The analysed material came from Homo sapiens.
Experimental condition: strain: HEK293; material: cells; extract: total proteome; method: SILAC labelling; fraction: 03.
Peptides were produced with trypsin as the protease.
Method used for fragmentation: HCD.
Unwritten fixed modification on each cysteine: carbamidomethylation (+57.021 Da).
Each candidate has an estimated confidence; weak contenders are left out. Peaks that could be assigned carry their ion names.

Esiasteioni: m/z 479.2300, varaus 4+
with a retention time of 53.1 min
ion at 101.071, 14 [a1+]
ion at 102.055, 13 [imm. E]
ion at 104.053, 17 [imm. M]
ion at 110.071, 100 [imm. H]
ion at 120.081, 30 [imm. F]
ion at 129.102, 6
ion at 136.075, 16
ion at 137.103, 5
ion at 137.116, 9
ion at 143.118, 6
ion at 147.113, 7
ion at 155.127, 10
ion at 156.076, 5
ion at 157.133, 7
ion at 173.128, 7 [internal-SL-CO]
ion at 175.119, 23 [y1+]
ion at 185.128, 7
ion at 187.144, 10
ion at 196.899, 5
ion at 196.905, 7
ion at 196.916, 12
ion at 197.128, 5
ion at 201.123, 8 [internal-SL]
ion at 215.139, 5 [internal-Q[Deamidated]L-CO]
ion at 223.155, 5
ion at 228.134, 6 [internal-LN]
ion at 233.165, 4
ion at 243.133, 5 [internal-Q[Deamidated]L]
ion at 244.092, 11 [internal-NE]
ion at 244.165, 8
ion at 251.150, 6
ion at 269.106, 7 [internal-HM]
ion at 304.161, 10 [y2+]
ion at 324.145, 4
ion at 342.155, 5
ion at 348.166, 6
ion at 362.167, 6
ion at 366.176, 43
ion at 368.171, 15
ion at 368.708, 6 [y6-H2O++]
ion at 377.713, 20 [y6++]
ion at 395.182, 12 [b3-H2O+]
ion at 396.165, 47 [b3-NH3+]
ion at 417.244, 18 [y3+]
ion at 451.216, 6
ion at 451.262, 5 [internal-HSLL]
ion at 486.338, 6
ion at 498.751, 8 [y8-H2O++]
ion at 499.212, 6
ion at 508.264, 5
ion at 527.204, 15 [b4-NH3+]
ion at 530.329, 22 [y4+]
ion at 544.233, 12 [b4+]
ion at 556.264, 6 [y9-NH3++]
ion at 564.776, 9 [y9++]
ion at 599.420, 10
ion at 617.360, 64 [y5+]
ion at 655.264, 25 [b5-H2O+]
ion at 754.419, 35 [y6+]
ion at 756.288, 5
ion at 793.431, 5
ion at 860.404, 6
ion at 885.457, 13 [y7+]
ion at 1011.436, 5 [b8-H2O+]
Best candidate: QFHMQ[Deamidated]LNEMHSLLER
Estimated confidence: 65%
Runners-up: Q[Deamidated]FHMQLNEMHSLLER (confidence 15%); QFHMQLNEMHSLLER isolated at M+1 (confidence 10%); QFHMQLN[Deamidated]EMHSLLER (confidence 5%)
Protein: Protein NEDD1 (NEDD1, Q8NHV4)
Position in protein: 621-635
Organism: Homo sapiens